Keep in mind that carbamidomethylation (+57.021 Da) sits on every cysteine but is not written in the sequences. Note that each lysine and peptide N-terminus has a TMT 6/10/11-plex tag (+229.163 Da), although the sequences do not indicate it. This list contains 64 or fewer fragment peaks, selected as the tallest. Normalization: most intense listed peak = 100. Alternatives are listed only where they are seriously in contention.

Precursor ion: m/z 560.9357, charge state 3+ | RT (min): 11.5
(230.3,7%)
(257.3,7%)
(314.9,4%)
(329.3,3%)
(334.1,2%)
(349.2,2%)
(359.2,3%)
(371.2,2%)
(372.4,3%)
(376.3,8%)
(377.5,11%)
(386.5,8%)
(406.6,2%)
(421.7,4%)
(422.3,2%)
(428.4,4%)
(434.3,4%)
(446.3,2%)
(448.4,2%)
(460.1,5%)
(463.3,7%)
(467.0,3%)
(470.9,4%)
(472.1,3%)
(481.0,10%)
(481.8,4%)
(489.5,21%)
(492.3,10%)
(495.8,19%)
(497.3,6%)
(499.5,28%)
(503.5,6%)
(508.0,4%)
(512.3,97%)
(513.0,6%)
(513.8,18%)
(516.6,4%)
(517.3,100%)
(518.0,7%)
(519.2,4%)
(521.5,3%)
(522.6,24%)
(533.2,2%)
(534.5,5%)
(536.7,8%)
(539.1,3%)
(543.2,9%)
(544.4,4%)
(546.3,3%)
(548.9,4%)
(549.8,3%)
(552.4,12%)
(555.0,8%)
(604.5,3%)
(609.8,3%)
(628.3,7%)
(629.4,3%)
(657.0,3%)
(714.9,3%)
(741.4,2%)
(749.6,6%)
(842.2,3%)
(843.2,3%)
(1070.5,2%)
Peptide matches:
#1 DDS(+79.97)QNAIDHK (0.90)
Modifications: phosphorylation on S3; Formula: C61[13C]8H112N17[15N]2O27P; Precursor mass error: -4.1 ppm; Backbone bonds with an ion: 4 of 9; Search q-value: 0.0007; Taxon: Homo sapiens; Neutral mass: 1679.785 Da; Stretches of unproven order: D1-D2, S3-A6, D8-H9
Assignments:
376.3: y1
386.5: b5-H3PO4²⁺
421.7: b6-H3PO4²⁺
460.1: b2
604.5: b9-H3PO4²⁺
628.3: y3
629.4: y3 13C
741.4: y4
1070.5: b8-H3PO4

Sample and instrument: Source species: Homo sapiens. Peptides were produced with trypsin as the protease. Tandem mass spectra were obtained on Orbitrap Fusion Lumos by means of CID fragmentation. Expect fragment mass errors of up to 0.5 m/z.